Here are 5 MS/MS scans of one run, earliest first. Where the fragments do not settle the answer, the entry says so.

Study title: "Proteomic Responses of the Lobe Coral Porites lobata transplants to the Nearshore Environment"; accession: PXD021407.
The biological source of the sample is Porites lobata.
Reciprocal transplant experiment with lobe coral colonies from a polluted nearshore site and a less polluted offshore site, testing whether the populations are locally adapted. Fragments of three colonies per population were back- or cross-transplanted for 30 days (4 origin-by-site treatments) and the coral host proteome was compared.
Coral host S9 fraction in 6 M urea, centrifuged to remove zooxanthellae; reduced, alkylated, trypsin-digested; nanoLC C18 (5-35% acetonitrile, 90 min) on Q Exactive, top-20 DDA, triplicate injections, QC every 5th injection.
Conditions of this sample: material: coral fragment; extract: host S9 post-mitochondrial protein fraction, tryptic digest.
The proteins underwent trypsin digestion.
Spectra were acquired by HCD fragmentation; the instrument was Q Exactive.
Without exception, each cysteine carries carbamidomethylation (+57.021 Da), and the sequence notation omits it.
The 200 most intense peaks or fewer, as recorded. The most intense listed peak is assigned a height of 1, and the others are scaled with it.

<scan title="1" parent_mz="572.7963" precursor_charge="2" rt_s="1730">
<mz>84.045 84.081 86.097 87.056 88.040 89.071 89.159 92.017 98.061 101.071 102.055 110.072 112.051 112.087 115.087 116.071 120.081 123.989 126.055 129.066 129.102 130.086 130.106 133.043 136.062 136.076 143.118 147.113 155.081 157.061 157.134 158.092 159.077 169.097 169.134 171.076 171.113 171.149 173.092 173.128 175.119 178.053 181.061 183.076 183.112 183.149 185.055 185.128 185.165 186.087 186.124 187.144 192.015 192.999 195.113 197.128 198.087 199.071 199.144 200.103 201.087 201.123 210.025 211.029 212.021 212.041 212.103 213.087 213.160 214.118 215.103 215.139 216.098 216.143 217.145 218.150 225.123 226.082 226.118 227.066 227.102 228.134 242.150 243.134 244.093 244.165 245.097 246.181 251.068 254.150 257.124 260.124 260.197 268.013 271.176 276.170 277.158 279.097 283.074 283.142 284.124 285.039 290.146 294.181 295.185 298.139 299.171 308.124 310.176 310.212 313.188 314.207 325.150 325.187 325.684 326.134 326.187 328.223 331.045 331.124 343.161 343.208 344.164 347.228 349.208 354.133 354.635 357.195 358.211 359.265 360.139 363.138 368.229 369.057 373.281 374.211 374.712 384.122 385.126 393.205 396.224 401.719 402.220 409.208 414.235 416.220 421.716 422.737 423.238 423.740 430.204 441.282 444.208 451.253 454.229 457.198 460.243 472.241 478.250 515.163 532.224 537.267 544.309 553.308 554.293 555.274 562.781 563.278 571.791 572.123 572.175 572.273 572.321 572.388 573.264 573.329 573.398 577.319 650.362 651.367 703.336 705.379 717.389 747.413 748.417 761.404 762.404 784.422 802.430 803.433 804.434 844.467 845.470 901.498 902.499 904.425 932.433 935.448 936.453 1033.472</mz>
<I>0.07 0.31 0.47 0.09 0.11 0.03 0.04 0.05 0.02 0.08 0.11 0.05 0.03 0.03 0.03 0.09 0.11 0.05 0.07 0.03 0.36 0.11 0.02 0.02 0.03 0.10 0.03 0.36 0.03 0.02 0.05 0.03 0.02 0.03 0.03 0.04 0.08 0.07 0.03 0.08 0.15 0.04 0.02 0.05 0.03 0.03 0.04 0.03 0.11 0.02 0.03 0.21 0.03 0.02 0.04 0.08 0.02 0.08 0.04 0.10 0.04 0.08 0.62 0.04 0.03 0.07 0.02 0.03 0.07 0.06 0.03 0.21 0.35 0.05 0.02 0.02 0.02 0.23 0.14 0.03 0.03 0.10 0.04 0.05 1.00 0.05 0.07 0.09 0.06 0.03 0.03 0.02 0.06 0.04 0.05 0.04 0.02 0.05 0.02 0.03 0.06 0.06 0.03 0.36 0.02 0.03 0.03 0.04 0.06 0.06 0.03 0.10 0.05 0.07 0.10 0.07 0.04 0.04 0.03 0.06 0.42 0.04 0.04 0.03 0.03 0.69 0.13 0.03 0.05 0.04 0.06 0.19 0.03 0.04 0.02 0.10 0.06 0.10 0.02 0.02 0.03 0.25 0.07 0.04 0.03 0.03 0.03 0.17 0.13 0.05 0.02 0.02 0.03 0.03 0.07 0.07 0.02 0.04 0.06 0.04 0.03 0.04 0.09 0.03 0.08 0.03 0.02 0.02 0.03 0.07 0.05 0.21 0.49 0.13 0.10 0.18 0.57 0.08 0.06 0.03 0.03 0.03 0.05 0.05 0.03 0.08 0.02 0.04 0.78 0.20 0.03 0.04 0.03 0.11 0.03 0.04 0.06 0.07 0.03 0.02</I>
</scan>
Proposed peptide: NEVPQVETTK 0.75
Peak identities: 84.05 imm. E-H2O, 84.08 imm. K-NH3, 87.06 a1, 101.07 imm. Q, 102.06 imm. E, 129.10 y1-H2O, 130.09 y1-NH3, 130.11 y1-H2O isotope, 147.11 y1, 216.10 a2, 226.08 b2-H2O, 227.07 b2-NH3, 244.09 b2, 245.10 b2 isotope, 325.15 b3-H2O, 325.19 internal VPQ, 326.13 b3-NH3, 343.16 b3, 344.16 b3 isotope, 349.21 y3, 393.21 y7-NH3++, 401.72 y7++, 402.22 y7++ isotope, 451.25 y8++, 454.23 internal EVPQ, 460.24 y4-H2O, 478.25 y4, 555.27 internal PQVET, 577.32 y5, 705.38 y6, 784.42 y7-H2O, 802.43 y7, 803.43 y7 isotope, 804.43 y7 2nd isotope, 901.50 y8, 902.50 y8 isotope

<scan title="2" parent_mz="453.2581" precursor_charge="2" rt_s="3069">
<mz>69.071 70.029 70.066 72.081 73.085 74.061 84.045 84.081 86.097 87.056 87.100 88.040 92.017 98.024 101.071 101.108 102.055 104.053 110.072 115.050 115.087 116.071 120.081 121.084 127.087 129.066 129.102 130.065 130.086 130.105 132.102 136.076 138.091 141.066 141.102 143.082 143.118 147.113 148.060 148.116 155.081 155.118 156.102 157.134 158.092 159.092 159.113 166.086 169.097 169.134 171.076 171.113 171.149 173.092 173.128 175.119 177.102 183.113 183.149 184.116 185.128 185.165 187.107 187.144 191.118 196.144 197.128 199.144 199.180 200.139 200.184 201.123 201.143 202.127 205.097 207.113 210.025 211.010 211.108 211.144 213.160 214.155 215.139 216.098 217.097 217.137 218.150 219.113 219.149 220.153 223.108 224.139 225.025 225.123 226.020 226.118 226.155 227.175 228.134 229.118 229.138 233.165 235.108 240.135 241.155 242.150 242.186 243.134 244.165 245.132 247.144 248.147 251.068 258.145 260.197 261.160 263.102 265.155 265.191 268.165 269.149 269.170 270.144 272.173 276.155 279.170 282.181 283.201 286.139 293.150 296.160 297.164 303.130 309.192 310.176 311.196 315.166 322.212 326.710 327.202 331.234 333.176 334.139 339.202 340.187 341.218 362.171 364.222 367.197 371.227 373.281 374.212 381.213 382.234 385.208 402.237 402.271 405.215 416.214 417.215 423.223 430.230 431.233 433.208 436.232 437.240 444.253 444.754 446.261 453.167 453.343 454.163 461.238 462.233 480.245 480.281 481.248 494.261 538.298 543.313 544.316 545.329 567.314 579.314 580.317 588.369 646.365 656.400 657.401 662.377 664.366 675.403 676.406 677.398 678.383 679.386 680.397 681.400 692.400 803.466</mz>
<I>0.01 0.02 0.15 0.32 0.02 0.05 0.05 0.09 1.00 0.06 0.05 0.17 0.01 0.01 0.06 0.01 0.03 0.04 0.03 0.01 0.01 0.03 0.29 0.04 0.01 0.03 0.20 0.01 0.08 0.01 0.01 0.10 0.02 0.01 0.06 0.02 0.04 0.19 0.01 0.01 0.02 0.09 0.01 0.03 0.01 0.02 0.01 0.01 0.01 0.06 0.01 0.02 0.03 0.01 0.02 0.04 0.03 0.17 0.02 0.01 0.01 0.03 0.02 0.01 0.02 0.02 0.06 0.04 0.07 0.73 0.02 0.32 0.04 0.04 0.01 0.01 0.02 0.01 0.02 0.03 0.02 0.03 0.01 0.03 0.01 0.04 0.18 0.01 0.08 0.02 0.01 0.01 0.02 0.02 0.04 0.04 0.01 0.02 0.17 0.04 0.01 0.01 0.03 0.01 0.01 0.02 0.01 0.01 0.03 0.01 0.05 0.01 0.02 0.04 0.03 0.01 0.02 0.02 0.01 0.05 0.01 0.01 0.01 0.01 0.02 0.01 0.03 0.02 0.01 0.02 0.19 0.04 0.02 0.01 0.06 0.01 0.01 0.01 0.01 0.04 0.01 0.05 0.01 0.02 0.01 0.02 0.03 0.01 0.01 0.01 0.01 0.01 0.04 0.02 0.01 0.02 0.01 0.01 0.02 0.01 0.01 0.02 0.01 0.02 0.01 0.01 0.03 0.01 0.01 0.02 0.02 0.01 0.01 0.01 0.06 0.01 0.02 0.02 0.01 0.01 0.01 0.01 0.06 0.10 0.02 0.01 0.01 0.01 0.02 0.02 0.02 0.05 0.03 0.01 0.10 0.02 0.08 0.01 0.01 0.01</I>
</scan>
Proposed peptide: NLVVFDAK 0.90
Peak identities: 72.08 imm. V, 73.09 imm. V isotope, 84.08 imm. K-NH3, 86.10 imm. L/I, 87.06 a1, 87.10 imm. L/I isotope, 88.04 imm. D, 101.11 imm. K, 120.08 imm. F, 121.08 imm. F isotope, 129.10 y1-H2O, 130.09 y1-NH3, 130.11 y1-H2O isotope, 147.11 y1, 148.12 y1 isotope, 171.15 internal VV-CO, 185.17 internal LV-CO, 199.14 internal VV, 200.14 a2, 201.12 y2-NH3, 201.14 a2 isotope, 202.13 y2-NH3 isotope, 211.11 b2-NH3, 213.16 internal LV, 218.15 y2, 219.15 internal VF-CO, 220.15 internal VF-CO isotope, 228.13 b2, 229.14 b2 isotope, 235.11 internal FD-CO, 247.14 internal VF, 248.15 internal VF isotope, 263.10 internal FD, 309.19 b3-H2O, 310.18 b3-NH3, 315.17 y3-H2O, 327.20 b3, 333.18 y3, 334.14 internal FDA, 362.17 internal VFD, 433.21 internal VFDA, 444.25 prec-H2O++, 444.75 prec-H2O++ isotope, 461.24 internal VVFD, 462.23 y4-H2O, 480.25 y4, 481.25 y4 isotope, 579.31 y5, 580.32 y5 isotope, 678.38 y6, 679.39 y6 isotope

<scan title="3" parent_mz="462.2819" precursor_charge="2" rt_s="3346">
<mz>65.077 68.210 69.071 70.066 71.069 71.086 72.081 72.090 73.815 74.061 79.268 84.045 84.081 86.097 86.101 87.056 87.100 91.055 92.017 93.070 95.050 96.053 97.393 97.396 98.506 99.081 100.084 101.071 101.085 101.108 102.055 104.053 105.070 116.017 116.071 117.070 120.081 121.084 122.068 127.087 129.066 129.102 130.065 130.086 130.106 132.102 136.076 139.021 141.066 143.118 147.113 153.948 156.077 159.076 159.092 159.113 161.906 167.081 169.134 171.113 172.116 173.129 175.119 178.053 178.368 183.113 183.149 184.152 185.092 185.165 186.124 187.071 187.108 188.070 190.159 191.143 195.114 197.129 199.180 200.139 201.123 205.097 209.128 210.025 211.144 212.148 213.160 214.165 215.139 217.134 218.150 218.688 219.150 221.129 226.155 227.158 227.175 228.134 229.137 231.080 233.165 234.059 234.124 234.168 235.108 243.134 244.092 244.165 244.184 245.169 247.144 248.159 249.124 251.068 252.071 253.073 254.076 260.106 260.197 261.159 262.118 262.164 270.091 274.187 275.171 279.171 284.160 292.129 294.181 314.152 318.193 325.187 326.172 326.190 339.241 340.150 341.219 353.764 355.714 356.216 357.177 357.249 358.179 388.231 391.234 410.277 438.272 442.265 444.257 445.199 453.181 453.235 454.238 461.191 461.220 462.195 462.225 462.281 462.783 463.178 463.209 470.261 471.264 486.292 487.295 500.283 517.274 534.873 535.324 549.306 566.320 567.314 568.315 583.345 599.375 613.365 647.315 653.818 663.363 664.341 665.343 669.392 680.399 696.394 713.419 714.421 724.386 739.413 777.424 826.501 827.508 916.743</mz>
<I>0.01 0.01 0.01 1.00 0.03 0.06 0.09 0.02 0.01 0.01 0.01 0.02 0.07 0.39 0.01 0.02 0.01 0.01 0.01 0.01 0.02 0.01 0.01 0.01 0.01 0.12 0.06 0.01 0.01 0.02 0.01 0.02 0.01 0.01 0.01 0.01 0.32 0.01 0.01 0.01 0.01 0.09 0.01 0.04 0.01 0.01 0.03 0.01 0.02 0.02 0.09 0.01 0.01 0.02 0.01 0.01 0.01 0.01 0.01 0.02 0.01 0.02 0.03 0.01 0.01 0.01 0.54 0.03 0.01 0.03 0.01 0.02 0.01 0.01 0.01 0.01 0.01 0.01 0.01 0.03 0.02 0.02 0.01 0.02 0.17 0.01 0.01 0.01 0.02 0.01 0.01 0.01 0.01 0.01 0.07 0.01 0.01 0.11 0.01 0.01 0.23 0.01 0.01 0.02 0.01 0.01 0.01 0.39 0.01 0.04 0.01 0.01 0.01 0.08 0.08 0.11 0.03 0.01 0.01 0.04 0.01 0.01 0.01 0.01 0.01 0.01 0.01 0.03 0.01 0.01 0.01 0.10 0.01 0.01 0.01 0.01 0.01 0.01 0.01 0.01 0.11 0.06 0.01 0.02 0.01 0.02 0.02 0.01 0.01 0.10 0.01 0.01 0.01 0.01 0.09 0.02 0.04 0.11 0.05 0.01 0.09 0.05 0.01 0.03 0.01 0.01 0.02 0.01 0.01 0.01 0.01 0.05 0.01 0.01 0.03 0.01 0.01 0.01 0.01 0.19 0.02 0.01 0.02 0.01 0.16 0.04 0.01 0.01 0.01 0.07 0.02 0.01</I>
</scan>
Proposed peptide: PLNIELPK 0.90
Peak identities: 70.07 imm. P, 71.07 imm. P isotope, 84.05 imm. E-H2O, 84.08 imm. K-NH3, 86.10 imm. L/I, 87.06 imm. N, 87.10 imm. L/I isotope, 101.11 imm. K, 102.06 imm. E, 129.10 y1-H2O, 130.09 y1-NH3, 130.11 y1-H2O isotope, 147.11 y1, 183.15 a2, 184.15 a2 isotope, 200.14 internal LN-CO, 211.14 b2, 212.15 b2 isotope, 215.14 internal IE-CO, 226.16 y2-H2O, 227.16 y2-H2O isotope, 228.13 internal LN, 229.14 internal LN isotope, 243.13 internal IE, 244.17 y2, 245.17 y2 isotope, 325.19 b3, 326.19 b3 isotope, 339.24 y3-H2O, 341.22 internal LNI, 356.22 internal IEL, 357.18 internal NIE, 357.25 y3, 358.18 internal NIE isotope, 410.28 a4, 438.27 b4, 462.28 prec++, 462.78 prec++ isotope, 470.26 internal LNIE, 471.26 internal LNIE isotope, 486.29 y4, 487.30 y4 isotope, 549.31 b5-H2O, 567.31 b5, 568.32 b5 isotope, 599.38 y5, 680.40 b6, 696.39 y6-NH3, 713.42 y6, 714.42 y6 isotope, 826.50 y7, 827.51 y7 isotope

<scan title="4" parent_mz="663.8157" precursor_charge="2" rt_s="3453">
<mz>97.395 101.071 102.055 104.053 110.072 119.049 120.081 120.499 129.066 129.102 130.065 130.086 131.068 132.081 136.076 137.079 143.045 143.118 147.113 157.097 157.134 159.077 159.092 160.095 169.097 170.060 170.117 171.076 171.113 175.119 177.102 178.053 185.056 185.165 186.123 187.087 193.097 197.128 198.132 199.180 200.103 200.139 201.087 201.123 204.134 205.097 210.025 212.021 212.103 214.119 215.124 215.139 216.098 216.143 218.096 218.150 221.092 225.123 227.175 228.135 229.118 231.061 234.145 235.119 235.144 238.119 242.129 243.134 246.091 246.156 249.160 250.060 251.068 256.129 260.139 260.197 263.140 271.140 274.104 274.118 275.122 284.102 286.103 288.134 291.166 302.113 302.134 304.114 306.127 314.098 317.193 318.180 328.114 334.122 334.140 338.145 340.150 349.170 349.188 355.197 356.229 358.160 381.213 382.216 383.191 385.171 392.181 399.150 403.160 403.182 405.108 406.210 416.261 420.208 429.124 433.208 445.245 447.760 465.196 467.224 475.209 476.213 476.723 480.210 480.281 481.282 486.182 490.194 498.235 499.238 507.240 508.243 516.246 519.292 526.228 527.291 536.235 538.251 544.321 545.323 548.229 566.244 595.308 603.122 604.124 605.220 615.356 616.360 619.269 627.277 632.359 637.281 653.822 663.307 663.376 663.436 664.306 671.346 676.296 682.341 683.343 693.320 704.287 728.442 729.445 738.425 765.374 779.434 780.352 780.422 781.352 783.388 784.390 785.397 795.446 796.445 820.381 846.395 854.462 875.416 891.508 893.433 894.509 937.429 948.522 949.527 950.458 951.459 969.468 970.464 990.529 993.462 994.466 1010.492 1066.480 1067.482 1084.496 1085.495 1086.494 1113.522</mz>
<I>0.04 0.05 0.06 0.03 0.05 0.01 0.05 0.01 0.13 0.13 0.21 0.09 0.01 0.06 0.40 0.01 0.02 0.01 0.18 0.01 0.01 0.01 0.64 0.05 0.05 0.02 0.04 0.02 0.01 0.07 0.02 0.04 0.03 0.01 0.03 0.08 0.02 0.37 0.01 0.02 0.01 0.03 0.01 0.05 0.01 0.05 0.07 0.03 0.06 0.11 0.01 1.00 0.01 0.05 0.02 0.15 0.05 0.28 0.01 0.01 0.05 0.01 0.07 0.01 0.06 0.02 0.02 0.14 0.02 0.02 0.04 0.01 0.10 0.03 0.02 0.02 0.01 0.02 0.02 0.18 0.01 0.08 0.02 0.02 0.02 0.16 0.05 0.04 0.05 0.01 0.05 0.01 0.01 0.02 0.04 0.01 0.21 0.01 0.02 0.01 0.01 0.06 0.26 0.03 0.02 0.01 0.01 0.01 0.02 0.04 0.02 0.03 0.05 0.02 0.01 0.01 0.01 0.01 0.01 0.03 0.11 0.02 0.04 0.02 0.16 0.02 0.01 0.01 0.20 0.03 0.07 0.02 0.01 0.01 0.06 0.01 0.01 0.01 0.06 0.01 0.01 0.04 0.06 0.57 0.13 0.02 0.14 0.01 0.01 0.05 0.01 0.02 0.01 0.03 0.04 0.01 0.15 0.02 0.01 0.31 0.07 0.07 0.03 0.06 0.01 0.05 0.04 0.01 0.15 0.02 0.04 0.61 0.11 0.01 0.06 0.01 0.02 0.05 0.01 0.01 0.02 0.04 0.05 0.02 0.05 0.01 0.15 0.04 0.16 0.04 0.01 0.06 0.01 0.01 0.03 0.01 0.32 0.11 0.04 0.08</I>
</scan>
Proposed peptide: GGVYGLSWSADSK 0.90
Peak identities: 129.10 y1-H2O, 130.09 y1-NH3, 136.08 imm. Y, 137.08 imm. Y isotope, 147.11 y1, 159.09 imm. W, 160.10 imm. W isotope, 186.12 a3, 214.12 b3, 215.12 b3 isotope, 234.15 y2, 274.10 internal SAD, 349.17 y3, 403.18 y4-NH3, 420.21 y4, 467.22 y9-NH3++, 507.24 y5, 508.24 y5 isotope, 676.30 y6-NH3, 693.32 y6, 780.35 y7, 781.35 y7 isotope, 893.43 y8, 950.46 y9, 951.46 y9 isotope, 1113.52 y10

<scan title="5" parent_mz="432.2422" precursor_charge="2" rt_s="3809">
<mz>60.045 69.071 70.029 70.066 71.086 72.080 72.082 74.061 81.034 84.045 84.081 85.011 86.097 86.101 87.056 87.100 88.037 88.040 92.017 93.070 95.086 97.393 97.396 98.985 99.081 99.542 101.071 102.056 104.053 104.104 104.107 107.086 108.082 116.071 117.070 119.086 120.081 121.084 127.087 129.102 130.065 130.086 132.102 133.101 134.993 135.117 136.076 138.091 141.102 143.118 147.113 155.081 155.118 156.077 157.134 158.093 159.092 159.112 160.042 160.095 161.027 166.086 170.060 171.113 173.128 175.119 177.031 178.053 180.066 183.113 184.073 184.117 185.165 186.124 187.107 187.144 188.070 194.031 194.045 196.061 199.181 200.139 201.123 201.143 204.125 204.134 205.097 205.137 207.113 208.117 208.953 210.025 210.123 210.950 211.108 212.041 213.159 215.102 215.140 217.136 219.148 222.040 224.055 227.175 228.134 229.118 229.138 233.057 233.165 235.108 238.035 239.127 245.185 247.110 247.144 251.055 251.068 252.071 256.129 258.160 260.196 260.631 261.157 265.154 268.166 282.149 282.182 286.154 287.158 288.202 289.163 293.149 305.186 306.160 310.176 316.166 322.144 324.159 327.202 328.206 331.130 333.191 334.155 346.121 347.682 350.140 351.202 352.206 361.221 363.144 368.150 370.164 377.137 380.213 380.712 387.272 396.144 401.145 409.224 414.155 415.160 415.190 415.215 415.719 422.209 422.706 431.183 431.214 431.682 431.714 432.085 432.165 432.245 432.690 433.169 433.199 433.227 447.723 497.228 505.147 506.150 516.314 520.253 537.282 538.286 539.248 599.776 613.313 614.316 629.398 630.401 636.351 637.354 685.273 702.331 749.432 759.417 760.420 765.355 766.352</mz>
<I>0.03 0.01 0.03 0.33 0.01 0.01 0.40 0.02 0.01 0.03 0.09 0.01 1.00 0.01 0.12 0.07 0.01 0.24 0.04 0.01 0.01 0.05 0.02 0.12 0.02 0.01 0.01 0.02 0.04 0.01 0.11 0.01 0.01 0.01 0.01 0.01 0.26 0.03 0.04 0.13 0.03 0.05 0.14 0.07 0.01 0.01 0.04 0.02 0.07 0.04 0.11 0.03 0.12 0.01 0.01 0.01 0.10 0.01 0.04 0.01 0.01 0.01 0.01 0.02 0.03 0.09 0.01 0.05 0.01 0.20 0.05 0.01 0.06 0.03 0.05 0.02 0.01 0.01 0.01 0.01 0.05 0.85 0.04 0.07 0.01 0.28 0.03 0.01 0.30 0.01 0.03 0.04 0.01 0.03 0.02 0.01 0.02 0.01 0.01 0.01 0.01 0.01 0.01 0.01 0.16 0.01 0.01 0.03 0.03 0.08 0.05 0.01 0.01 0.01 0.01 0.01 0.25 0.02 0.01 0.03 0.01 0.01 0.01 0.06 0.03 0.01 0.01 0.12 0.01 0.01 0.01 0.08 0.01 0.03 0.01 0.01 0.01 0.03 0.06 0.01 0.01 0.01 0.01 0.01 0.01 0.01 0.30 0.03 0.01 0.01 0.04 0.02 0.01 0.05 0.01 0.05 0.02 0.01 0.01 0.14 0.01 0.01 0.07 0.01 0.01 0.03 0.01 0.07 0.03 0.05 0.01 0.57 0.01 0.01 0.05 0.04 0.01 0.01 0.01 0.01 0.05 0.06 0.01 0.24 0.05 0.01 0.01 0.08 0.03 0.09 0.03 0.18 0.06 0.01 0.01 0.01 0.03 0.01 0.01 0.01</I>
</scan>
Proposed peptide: NLVWFGK 0.95
Peak identities: 72.08 imm. V, 84.08 imm. K-NH3, 86.10 imm. L/I, 87.06 a1, 87.10 imm. L/I isotope, 120.08 imm. F, 121.08 imm. F isotope, 129.10 y1-H2O, 130.09 y1-NH3, 147.11 y1, 159.09 imm. W, 160.10 imm. W isotope, 185.17 internal LV-CO, 186.12 y2-H2O, 187.11 y2-NH3, 200.14 a2, 201.14 a2 isotope, 204.13 y2, 205.10 internal FG, 205.14 y2 isotope, 210.12 b2-H2O, 211.11 b2-NH3, 213.16 internal LV, 228.13 b2, 229.14 b2 isotope, 258.16 internal VW-CO, 260.63 y4-NH3++, 286.15 internal VW, 287.16 internal VW isotope, 306.16 internal WF-CO, 310.18 b3-NH3, 327.20 b3, 328.21 b3 isotope, 333.19 y3-H2O, 334.16 internal WF, 351.20 y3, 352.21 y3 isotope, 432.25 prec++, 520.25 y4-NH3, 537.28 y4, 538.29 y4 isotope, 636.35 y5, 637.35 y5 isotope, 749.43 y6